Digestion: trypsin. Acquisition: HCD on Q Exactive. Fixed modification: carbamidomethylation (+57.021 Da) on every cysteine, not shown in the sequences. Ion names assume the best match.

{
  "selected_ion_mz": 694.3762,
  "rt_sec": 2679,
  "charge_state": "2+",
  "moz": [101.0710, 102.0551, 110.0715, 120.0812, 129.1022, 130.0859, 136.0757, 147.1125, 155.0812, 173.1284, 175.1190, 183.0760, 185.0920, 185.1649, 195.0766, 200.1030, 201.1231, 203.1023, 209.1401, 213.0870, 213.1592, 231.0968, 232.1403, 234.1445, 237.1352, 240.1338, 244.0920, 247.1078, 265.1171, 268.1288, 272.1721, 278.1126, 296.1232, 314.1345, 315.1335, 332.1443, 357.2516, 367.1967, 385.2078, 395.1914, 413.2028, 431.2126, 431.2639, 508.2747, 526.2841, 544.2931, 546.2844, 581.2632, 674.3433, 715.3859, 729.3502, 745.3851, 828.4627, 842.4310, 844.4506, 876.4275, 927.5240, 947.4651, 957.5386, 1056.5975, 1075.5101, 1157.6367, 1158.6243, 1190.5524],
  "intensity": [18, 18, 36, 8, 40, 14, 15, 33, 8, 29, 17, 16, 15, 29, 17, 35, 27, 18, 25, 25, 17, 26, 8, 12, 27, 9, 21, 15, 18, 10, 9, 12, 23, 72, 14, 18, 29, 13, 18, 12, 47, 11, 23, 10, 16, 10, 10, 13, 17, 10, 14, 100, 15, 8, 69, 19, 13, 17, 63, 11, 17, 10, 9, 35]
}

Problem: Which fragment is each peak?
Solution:
- y1+ +R, 175.12
- y2+ +G, 232.14
- y6+, 715.39
- y7+ +I, 828.46
- y8+ +V, 927.52
- y9+ +E, 1056.60
- y10+ +T, 1157.64
- b2+ +ET, 231.10
- b3+ +T, 332.14
- b2-H2O+, 213.09
- b3-H2O+, 314.13
- a1+, 102.06
- a2+, 203.10
- imm. Q, 101.07

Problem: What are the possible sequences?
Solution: ETTEVINQLQGR, 90%